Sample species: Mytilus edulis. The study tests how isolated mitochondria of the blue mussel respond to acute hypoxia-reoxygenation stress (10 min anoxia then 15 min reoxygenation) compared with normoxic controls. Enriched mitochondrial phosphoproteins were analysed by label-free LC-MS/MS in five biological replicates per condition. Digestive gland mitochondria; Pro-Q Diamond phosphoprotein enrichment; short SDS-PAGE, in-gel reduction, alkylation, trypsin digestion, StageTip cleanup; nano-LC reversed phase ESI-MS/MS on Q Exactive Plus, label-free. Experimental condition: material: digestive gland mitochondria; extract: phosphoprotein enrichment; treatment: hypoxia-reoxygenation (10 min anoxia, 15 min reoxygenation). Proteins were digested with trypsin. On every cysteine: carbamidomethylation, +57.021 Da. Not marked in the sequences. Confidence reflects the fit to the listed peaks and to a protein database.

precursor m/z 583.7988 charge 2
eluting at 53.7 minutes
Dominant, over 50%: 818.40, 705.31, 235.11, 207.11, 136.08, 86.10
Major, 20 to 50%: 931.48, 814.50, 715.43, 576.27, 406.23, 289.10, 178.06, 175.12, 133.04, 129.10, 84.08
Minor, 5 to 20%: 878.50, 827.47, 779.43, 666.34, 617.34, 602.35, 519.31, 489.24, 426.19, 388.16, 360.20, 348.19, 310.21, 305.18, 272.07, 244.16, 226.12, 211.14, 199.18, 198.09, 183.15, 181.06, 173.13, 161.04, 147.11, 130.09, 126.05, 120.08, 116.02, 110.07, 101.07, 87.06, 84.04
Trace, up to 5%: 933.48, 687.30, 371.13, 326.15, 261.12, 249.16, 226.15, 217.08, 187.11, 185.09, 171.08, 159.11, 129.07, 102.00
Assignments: 147.11 is y1 +K; 305.18 is y3 +GT; 406.23 is y4 +T; 519.31 is y5 +I; 666.34 is y6 +M(ox); 779.43 is y7 +L; 878.50 is y8 +V; 289.10 is b2 +CQ; 388.16 is b3 +V; 129.10 is y1-H2O; 130.09 is y1-NH3; 715.43 is y7-CH4SO; 814.50 is y8-CH4SO; 272.07 is b2-NH3; 371.13 is b3-NH3; 133.04 is a1; 84.04 is Q-NH3 immonium; 84.08 is K-NH3 immonium; 86.10 is L/I immonium; 101.07 is Q immonium
Possible peptides:
- CQVLM(ox)ITGTK, 99%
Modified residues: oxidation on M5 | Chemical formula: C48H87N13O16S2 | Error: -0.4 ppm | Share of listed intensity explained: 39% | Taxon: Mytilus edulis | Precursor neutral mass: 1165.583 Da